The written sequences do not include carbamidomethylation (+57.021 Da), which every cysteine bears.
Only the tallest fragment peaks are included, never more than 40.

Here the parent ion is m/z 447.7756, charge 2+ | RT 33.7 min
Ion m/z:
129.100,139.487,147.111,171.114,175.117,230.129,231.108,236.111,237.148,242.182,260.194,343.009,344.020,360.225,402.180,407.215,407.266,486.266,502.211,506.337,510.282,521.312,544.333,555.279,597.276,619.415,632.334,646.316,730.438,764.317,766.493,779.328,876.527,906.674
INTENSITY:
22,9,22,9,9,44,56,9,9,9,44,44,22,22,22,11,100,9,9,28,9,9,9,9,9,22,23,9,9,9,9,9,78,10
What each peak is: 147.11 -> y1 +K, 260.19 -> y2 +I, 407.27 -> y3 +F, 506.34 -> y4 +V, 619.42 -> y5 +L, 766.49 -> y6 +F, 730.44 -> b6-H2O, 360.23 -> internal FLV
Possible identities:
  QFLVFIK, probability 95%
Molecular formula: C46H71N9O9; Intensity explained: 35%; Source protein: Translationally-controlled tumor protein homolog (LOC101513092, A0A1S2XDZ4); Protein's organism: Cicer arietinum; Observed mass: 893.537 Da; Stretches of unproven order: none

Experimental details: In terms of species, the sample is from Cicer arietinum. The peptides result from digestion with trypsin. For these measurements the instrument was TripleTOF 6600.